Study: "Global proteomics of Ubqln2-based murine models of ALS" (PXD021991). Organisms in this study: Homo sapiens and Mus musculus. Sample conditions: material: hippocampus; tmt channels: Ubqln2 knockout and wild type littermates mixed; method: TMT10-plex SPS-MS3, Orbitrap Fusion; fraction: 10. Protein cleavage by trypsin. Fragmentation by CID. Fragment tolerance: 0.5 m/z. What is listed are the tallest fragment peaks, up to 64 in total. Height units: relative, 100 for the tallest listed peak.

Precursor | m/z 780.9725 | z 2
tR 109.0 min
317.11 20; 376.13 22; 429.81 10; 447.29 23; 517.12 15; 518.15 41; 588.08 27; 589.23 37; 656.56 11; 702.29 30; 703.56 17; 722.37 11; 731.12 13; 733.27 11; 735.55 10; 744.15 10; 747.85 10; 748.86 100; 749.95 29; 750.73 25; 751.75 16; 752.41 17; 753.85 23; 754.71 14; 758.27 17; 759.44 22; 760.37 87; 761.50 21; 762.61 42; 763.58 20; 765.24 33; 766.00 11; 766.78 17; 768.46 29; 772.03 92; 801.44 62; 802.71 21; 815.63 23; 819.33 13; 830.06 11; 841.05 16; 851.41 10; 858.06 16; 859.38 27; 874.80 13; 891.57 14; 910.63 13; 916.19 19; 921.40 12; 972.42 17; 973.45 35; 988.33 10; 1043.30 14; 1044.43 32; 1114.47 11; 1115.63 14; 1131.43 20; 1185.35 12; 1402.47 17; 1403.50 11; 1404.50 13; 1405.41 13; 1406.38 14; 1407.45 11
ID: (+229.16)-SISAGDVIAAAK(+229.16)
Probability: 0.99
PTMs: a TMT 6/10/11-plex tag on the N-terminus and a TMT 6/10/11-plex tag on K12
Formula: C63[13C]8H123N15[15N]2O21
Calculated monoisotopic mass: 1559.9289 Da
Mass error: +1.0 ppm
Explained intensity: 44%
Backbone bonds with an ion: 10 of 11
Neutral mass: 1559.930 Da
Termini: one end was not made by the enzyme
Assigned peaks:
772.03,parent-H2O++
760.37,b6
801.44,y6
518.15,y3
589.23,y4
973.45,y8
1044.43,y9
702.29,y5
859.38,b7
588.08,b4
447.29,y2
376.13,y1
761.50,b6 isotope
317.11,b1
1131.43,y10
972.42,b8
517.12,b3
1043.30,b9
1185.35,b11
1114.47,b10